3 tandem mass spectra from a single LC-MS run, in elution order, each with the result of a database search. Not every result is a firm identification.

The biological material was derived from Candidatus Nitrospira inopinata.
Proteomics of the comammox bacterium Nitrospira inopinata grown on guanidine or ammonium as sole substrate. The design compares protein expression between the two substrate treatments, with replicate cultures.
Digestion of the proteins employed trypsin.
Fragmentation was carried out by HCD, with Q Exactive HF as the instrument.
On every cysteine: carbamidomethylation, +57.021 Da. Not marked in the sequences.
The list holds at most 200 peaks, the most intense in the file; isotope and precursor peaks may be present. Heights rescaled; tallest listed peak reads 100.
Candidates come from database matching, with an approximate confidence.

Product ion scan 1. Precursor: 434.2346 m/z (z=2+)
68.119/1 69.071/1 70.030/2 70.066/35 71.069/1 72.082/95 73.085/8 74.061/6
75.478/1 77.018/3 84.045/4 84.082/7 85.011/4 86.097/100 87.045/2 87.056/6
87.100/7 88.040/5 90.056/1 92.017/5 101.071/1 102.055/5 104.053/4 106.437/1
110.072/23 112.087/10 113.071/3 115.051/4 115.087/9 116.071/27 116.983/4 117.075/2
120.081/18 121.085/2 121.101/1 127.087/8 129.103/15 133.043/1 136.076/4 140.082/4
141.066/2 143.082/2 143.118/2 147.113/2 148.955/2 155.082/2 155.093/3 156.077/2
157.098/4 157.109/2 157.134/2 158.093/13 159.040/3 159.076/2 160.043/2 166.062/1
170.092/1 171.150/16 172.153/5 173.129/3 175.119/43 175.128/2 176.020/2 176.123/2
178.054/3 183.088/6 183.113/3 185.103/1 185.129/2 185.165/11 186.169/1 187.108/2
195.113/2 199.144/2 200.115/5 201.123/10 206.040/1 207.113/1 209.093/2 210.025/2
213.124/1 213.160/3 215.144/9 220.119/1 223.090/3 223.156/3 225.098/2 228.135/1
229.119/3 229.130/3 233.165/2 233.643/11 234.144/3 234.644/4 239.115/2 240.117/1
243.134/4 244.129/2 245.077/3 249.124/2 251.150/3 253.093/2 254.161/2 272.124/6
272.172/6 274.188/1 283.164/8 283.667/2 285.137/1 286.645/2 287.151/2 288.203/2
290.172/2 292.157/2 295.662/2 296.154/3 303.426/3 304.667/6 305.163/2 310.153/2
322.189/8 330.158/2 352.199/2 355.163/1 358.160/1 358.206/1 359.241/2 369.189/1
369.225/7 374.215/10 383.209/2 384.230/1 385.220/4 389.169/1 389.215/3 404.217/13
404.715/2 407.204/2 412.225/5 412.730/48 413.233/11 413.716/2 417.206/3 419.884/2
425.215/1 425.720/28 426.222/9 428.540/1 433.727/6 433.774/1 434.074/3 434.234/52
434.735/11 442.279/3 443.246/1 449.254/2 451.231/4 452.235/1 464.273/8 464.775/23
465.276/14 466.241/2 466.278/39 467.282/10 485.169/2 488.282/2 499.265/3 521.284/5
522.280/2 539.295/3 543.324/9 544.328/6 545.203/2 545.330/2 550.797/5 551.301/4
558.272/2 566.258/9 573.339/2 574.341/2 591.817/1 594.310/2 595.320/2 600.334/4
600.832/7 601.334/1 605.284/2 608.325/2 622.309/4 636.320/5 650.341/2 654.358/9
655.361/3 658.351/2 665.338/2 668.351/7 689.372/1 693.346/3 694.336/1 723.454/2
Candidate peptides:
1. (+43.01)-RFFGAAR | 0.35
Annotated peaks: precursor++ 434.23 | y1 175.12 | precursor-NH3++ 425.72 | imm(F) 120.08 | y1-NH3 158.09 | precursor++ 13C 434.74 | imm(R-NH3) 112.09 | y4 374.22 | precursor-NH3++ 13C 426.22 | y6 668.35 | b1 200.12 | y5 521.28 | b5 622.31 | y2-NH3 229.13 | b6 693.35 | imm(F) 13C 121.09 | y1-H2O 157.11 | y1 13C 176.12 | b2-NH3 330.16 | b5-NH3 605.28

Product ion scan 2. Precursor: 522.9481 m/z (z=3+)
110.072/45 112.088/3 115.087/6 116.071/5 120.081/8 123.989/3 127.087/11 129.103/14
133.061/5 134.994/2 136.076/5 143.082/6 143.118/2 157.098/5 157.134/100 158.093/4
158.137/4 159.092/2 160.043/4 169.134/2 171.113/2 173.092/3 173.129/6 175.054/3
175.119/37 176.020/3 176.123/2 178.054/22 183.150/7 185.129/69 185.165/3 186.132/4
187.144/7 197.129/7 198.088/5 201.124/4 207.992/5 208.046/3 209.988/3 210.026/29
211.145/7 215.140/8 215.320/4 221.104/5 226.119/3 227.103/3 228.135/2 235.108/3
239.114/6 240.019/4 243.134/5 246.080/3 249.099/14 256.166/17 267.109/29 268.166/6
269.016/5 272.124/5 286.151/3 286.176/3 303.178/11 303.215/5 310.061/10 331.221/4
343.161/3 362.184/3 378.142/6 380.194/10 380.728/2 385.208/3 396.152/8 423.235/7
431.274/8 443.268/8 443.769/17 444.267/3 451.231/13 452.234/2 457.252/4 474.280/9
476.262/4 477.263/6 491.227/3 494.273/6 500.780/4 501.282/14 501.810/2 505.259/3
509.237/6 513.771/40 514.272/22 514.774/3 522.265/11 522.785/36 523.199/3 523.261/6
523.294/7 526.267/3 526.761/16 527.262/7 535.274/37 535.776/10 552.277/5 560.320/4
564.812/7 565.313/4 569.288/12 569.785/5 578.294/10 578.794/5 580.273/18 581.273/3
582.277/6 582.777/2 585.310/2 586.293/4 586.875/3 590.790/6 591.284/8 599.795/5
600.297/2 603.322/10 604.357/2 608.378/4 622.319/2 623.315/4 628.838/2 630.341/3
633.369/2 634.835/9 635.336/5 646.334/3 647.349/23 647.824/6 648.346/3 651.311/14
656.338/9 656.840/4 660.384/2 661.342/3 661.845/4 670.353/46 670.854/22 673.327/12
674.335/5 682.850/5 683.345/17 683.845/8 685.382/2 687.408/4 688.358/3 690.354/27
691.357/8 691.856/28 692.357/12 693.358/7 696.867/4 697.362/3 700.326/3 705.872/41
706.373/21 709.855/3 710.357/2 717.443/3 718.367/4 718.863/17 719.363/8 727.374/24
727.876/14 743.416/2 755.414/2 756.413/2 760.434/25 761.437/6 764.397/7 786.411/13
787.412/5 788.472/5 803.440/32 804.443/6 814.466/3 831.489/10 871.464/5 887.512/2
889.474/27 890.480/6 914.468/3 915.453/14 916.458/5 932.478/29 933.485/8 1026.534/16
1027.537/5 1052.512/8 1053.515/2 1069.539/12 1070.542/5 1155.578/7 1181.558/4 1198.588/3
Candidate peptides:
1. LAALEHELSEK(+43.01)QR | 0.90
Annotated peaks: a2 157.13 | b2 185.13 | imm(H) 110.07 | y1 175.12 | y8++ 535.27 | y6 803.44 | int. EH 267.11 | y7 932.48 | y11++ 691.86 | y5 690.35 | y12++ 727.37 | y12-NH3++ 718.86 | b3 256.17 | y11-NH3++ 683.35 | y8-NH3++ 526.76 | int. EH-H2O 249.10 | y12++ 13C 727.88 | y7-NH3 915.45 | y6-NH3 786.41 | int. ALEH 451.23 | y8 1069.54 | y11++ 13C 692.36 | y5-NH3 673.33 | y2 303.18 | y8++ 13C 535.78 | y4 603.32 | int. LEH 380.19 | y10++ 656.34 | y3 474.28 | y8-NH3 1052.51 | y11-NH3++ 13C 683.85 | int. LE-CO 215.14 | y7 13C 933.49 | int. EHE 396.15 | y9-NH3++ 591.28 | y12-NH3++ 13C 719.36 | y5 13C 691.36 | y8-NH3++ 13C 527.26 | b7 764.40 | int. EHE-H2O 378.14 | int. LEHE 509.24 | int. EH-CO 239.11 | y6 13C 804.44 | y10-NH3++ 647.82 | y9-H2O++ 590.79 | int. LS-CO 173.13 | int. AA-CO 115.09 | int. AA 143.08 | y9++ 599.80 | y8 13C 1070.54 | y5-NH3 13C 674.34 | y11-H2O++ 682.85 | int. LE 243.13 | y6-NH3 13C 787.41 | y7-NH3 13C 916.46 | y10++ 13C 656.84 | b12++ 696.87 | y12-H2O++ 718.37 | a2 13C 158.14 | y9-NH3 1181.56 | y3-NH3 457.25 | b2 13C 186.13 | y4-NH3 586.29 | y1-NH3 158.09 | int. LS 201.12 | int. LEH-H2O 362.18 | y9 1198.59 | int. AALE 385.21 | imm(R-NH3) 112.09 | y7-H2O 914.47 | y2-NH3 286.15 | y8-H2O++ 526.27 | b12++ 13C 697.36 | y4-H2O 585.31 | y9++ 13C 600.30 | y1 13C 176.12 | y8-NH3 13C 1053.52 | int. ALEH 13C 452.23

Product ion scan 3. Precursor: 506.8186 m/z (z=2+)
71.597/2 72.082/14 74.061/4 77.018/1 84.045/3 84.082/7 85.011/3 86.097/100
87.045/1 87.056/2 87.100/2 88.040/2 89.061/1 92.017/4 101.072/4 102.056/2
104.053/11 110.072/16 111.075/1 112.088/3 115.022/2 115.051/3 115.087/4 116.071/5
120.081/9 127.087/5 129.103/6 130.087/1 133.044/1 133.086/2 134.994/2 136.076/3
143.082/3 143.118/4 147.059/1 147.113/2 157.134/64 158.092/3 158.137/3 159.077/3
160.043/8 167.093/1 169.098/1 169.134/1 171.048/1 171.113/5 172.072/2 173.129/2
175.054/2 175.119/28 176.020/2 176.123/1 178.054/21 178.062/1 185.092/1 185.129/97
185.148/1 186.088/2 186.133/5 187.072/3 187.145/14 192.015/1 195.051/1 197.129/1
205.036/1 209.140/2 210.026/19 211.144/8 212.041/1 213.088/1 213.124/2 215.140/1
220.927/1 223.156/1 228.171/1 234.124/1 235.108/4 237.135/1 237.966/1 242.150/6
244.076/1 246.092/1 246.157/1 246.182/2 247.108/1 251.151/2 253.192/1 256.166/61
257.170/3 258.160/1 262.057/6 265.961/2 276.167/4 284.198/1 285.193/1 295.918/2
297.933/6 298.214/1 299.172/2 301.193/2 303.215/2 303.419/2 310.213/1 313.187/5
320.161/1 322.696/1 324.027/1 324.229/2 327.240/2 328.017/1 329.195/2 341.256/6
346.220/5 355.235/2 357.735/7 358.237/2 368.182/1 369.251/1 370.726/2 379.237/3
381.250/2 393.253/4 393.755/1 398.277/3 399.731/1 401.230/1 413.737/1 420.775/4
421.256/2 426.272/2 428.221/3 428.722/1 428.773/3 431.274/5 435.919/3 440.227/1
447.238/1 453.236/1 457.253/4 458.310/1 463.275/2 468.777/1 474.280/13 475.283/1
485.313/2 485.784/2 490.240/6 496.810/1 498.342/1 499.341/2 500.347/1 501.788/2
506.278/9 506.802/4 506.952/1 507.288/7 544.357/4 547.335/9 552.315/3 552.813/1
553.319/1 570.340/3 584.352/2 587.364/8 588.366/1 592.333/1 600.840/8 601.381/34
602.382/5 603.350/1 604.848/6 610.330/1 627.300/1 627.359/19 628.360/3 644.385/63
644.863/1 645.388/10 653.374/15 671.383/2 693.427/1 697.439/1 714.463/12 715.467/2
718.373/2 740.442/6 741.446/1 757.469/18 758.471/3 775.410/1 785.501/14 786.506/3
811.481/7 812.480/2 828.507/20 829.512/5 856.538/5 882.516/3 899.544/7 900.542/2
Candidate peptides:
1. LAALGLQK(+43.01)R | 0.90
Annotated peaks: imm(L/I) 86.10 | b2 185.13 | a2 157.13 | y5 644.39 | b3 256.17 | y1 175.12 | y7 828.51 | y5-NH3 627.36 | y6 757.47 | y3 474.28 | y5 13C 645.39 | y4 587.36 | y7-NH3 811.48 | y8 899.54 | int. LQ 242.15 | y6-NH3 740.44 | a4 341.26 | int. AALG 313.19 | y7 13C 829.51 | int. LG 171.11 | b2 13C 186.13 | y2 346.22 | int. LG-CO 143.12 | imm(Q) 101.07 | int. AA-CO 115.09 | y3-NH3 457.25 | y1-NH3 158.09 | b3 13C 257.17 | y6++ 379.24 | y4-NH3 570.34 | a5 398.28 | y6 13C 758.47 | imm(R-NH3) 112.09 | y8-NH3 882.52 | int. AA 143.08 | a2 13C 158.14 | y5-NH3 13C 628.36 | imm(Q-NH3) 84.05 | b5 426.27 | imm(L/I) 13C 87.10 | y7-NH3 13C 812.48 | y8 13C 900.54 | y2-NH3 329.20 | int. ALGL 355.24 | y6-NH3++ 370.73 | int. GLQ 299.17 | y4 13C 588.37 | b4 369.25 | y1 13C 176.12 | y3 13C 475.28 | int. LGL 284.20 | y6-NH3 13C 741.45 | a3 228.17 | y5++ 322.70